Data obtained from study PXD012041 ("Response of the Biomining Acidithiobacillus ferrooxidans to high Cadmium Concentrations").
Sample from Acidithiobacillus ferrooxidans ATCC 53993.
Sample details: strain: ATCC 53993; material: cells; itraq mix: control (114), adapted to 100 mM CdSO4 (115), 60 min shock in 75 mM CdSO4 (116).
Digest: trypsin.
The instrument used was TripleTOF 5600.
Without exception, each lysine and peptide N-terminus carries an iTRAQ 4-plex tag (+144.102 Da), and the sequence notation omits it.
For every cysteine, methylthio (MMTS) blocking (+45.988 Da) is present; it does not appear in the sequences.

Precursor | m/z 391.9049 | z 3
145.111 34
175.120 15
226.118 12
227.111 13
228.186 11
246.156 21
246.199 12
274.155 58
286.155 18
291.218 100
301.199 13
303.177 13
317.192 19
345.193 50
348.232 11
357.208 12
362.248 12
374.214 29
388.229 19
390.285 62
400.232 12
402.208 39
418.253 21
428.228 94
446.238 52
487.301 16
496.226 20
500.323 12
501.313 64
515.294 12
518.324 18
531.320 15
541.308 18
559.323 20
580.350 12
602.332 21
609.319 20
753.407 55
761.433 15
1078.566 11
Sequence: EATLPQVK (prob. 99%)
Monoisotopic mass: 1172.7009 Da
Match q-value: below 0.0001
Neutral mass: 1172.693 Da
Stretches of unproven order: P5-Q6
Fragment annotation: 291.218 (y1+) | 390.285 (y2+) | 274.155 (b1+) | 345.193 (b2+) | 446.238 (b3+) | 559.323 (b4+) | 501.313 (y3-NH3+) | 428.228 (b3-H2O+) | 541.308 (b4-H2O+) | 246.156 (a1+) | 317.192 (a2+) | 418.253 (a3+) | 226.118 (int(PQ)) | 145.111 (intact tag)